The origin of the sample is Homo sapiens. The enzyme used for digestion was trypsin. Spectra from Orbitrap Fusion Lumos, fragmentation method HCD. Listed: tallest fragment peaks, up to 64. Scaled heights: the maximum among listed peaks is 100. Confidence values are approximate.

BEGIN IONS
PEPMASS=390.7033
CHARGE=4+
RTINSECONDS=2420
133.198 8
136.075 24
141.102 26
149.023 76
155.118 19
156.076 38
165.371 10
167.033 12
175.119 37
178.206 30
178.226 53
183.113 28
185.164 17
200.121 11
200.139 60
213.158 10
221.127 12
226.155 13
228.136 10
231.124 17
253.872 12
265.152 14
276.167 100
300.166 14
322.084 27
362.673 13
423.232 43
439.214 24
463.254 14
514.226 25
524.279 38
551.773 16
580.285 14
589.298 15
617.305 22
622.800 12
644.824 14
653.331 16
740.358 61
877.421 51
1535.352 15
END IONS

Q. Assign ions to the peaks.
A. {"y1 +R": 175.119, "y2 +T": 276.167, "y3 +F": 423.232, "y4 +T": 524.279, "y5 +E": 653.331, "y6 +S": 740.358, "y7 +H": 877.421, "y7²⁺": 439.214, "y9²⁺ +NK[GG]": 617.305, "b2 +NL": 228.136, "y8-NH3²⁺": 551.773, "a2": 200.139, "int(LV-CO)": 185.164, "int(LV)": 213.158}

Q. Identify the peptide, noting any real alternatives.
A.
1. NLVNK[GG]HSETFTR	0.99

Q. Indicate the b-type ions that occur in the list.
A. b2.

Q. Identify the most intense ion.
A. The m/z 276.167 peak is y2, meaning the last 2 residues (TR), charge 1+.

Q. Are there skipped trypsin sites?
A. Count: 0.

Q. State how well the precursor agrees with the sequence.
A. With a calculated m/z of 390.7036, the error comes to -0.7 ppm.